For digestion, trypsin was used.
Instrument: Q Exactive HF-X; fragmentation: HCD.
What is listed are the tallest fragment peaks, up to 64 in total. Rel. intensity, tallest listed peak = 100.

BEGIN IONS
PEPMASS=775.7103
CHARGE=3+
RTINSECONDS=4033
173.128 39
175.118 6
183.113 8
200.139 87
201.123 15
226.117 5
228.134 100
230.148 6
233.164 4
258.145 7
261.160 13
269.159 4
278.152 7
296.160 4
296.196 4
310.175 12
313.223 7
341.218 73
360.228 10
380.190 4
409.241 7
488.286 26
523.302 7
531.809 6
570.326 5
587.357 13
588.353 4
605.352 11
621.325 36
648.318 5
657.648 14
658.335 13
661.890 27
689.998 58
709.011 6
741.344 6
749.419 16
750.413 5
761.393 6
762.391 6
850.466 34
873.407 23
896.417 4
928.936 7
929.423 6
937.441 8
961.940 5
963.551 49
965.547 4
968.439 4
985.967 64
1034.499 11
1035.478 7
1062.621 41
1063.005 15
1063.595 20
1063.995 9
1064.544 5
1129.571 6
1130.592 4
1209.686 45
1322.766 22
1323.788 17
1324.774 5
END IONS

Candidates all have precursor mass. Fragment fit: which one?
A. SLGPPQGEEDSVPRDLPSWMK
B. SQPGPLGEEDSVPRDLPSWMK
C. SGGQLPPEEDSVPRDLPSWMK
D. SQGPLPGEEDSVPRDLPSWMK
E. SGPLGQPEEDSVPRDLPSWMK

Candidate A. Count of matched b and y ions: 12 for A, 6 for B, 5 for C, 6 for D and 6 for E.

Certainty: confident
Peaks accounted for: 173.128 -> a2; 183.113 -> b2-H2O; 201.123 -> b2; 230.148 -> a3; 258.145 -> b3; 278.152 -> y2; 380.190 -> GPPQ internal; 648.318 -> y5; 658.335 -> y11++; 689.998 -> y18+++; 761.393 -> y6; 873.407 -> y15++; 928.936 -> y16-NH3++; 937.441 -> y16++; 985.967 -> y17++; 1034.499 -> y18++; 1063.005 -> y19++; 1129.571 -> y9
Probable co-eluting peptide: NILFVITKPDVYK, 2+, precursor 775.45. Ions: 228.134 -> b2; 310.175 -> y2; 341.218 -> b3; 409.241 -> y3; 488.286 -> b4; 587.357 -> b5; 621.325 -> y5; 749.419 -> y6; 850.466 -> y7; 963.551 -> y8; 1062.621 -> y9; 1209.686 -> y10; 1322.766 -> y11